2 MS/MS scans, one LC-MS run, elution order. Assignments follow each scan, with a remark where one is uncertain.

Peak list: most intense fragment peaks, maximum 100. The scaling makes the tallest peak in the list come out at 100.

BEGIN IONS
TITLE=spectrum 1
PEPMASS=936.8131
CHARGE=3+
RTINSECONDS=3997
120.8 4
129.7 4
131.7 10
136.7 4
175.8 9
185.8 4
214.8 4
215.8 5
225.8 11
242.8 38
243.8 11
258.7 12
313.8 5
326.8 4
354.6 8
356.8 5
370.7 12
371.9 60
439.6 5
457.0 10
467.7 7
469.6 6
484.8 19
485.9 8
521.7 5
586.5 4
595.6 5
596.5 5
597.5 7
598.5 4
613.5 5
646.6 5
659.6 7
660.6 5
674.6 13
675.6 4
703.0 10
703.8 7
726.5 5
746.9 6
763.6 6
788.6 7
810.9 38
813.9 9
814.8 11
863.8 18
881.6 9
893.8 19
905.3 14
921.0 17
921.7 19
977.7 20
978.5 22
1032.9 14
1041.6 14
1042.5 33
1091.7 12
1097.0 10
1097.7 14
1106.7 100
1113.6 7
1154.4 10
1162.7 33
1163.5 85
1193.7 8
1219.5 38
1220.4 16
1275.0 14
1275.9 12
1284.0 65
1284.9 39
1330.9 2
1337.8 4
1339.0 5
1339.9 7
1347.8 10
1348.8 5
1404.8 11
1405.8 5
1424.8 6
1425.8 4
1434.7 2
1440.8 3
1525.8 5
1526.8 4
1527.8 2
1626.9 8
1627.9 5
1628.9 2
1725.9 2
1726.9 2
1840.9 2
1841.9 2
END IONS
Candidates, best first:
1. IQ[Deamidated]EIIEQLDVTTSEYEKEKLNER	0.45
2. IQEIIEQLDVTTSEYEKEKLNER at M+1	0.45
Precursor neutral mass: 2807.417 Da
Identified fragments, assuming the first: 214.8 a2, 225.8 b2-NH3, 242.8 b2, 371.9 b3, 457.0 a4, 484.8 b8++ or b4, 813.9 y13++, 863.8 y14++, 921.0 y15++, 977.7 y16++, 1032.9 y17-NH3++ or y17-H2O++, 1041.6 y17++, 1097.0 y18-H2O++, 1154.4 a10, 1162.7 y19++, 1219.5 y20++, 1275.0 y21-NH3++ or y21-H2O++, 1284.0 y21++, 1339.0 y22-H2O++, 1347.8 y22++

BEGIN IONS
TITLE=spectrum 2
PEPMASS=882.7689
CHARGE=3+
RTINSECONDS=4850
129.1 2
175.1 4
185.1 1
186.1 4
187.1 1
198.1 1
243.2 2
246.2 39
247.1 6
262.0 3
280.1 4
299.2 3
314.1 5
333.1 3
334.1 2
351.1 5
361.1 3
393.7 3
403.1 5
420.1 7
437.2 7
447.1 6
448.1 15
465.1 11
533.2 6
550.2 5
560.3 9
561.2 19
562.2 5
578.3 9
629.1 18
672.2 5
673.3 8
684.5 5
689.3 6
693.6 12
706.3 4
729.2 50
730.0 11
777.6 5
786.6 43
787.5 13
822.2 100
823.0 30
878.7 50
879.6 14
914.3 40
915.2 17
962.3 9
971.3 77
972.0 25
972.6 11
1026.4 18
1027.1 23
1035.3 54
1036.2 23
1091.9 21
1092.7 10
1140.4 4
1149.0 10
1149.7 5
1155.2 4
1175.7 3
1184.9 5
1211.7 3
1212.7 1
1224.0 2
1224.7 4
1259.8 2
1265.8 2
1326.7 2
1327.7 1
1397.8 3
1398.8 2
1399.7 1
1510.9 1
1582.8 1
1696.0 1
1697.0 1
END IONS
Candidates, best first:
1. QC[Trioxidation]ANLQNAIADAEQRGELALKDAR	0.90
Precursor mass error: +0.8 ppm | Matched intensity: 72% | Precursor neutral mass: 2645.285 Da
Identified fragments: 175.1 y1, 246.2 y2, 262.0 b2-H2O, 280.1 b2, 333.1 b3-H2O, 351.1 b3, 361.1 y3, 393.7 y7++, 437.2 a4, 447.1 b4-H2O, 448.1 b4-NH3, 465.1 b4, 550.2 a5, 560.3 b5-H2O, 561.2 b5-NH3, 562.2 b5-NH3 iso1, 578.3 b5, 629.1 y11++, 673.3 y6, 689.3 b6-NH3, 693.6 y12++, 706.3 b6, 729.2 y13++, 777.6 y14-H2O++, 786.6 y14++ or y7, 822.2 y15++, 878.7 y16++, 914.3 y17++, 962.3 y18-H2O++ or y18-NH3++, 971.3 y18++, 972.6 y9, 1026.4 y19-H2O++ or y19-NH3++, 1035.3 y19++, 1091.9 y20++, 1149.0 y21++

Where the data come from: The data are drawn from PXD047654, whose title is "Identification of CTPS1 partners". The biological material was derived from Homo sapiens. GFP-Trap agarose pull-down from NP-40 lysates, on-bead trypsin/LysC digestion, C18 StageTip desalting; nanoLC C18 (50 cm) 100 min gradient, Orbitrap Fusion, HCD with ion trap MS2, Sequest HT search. Experimental condition: strain: HEK293T; material: cells; extract: GFP-Trap immunoprecipitate, on-bead tryptic digest. Proteolysis was carried out with trypsin. Fragmentation was carried out by HCD, with Orbitrap Fusion as the instrument. Fragment tolerance: 0.5 m/z.